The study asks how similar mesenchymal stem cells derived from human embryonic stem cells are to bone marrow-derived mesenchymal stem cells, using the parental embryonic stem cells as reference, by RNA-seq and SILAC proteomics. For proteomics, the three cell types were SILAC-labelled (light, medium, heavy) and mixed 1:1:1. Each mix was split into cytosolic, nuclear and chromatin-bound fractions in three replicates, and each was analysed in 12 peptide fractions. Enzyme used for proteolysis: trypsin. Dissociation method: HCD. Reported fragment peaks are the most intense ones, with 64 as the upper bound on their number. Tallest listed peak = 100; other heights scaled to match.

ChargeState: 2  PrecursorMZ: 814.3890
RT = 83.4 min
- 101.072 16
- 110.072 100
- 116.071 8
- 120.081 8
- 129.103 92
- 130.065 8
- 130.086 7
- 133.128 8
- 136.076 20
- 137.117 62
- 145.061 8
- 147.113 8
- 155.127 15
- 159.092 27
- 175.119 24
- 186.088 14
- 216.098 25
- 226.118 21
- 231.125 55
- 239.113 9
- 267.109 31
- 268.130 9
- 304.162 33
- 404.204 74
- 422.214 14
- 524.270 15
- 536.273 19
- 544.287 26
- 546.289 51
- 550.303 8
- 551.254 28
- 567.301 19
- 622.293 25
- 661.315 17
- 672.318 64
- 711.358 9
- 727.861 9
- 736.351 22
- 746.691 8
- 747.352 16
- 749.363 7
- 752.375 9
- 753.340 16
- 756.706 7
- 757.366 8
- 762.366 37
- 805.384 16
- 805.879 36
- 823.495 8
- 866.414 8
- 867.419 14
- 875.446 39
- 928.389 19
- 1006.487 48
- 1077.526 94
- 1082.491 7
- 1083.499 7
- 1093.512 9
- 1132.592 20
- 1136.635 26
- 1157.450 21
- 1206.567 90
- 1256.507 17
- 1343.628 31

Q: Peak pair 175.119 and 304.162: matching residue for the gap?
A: The gap is 129.043, which matches glutamate (E), residue mass 129.043.

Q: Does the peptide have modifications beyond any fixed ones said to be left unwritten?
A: Yes, namely acetylation on the N-terminus.

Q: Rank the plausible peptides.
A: [Acetyl]-NKHEAMITDLEER, 99%

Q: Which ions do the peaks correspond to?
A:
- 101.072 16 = ?
- 110.072 100 = Imm-H
- 116.071 8 = ?
- 120.081 8 = ?
- 129.103 92 = ?
- 130.065 8 = ?
- 130.086 7 = ?
- 133.128 8 = ?
- 136.076 20 = ?
- 137.117 62 = ?
- 145.061 8 = ?
- 147.113 8 = ?
- 155.127 15 = ?
- 159.092 27 = ?
- 175.119 24 = y1
- 186.088 14 = ?
- 216.098 25 = ?
- 226.118 21 = ?
- 231.125 55 = ?
- 239.113 9 = internal-HE-CO
- 267.109 31 = internal-HE
- 268.130 9 = b2-NH3
- 304.162 33 = y2
- 404.204 74 = b3-H2O
- 422.214 14 = b3
- 524.270 15 = ?
- 536.273 19 = ?
- 544.287 26 = ?
- 546.289 51 = y4
- 550.303 8 = ?
- 551.254 28 = b4
- 567.301 19 = ?
- 622.293 25 = b5
- 661.315 17 = y5
- 672.318 64 = y11^2
- 711.358 9 = ?
- 727.861 9 = y12-NH3^2
- 736.351 22 = ?
- 746.691 8 = ?
- 747.352 16 = ?
- 749.363 7 = ?
- 752.375 9 = ?
- 753.340 16 = b6
- 756.706 7 = ?
- 757.366 8 = ?
- 762.366 37 = y6
- 805.384 16 = precursor-H2O^2
- 805.879 36 = precursor-NH3^2
- 823.495 8 = ?
- 866.414 8 = b7
- 867.419 14 = ?
- 875.446 39 = y7
- 928.389 19 = ?
- 1006.487 48 = y8
- 1077.526 94 = y9
- 1082.491 7 = b9
- 1083.499 7 = b9 isotope
- 1093.512 9 = ?
- 1132.592 20 = ?
- 1136.635 26 = ?
- 1157.450 21 = ?
- 1206.567 90 = y10
- 1256.507 17 = ?
- 1343.628 31 = y11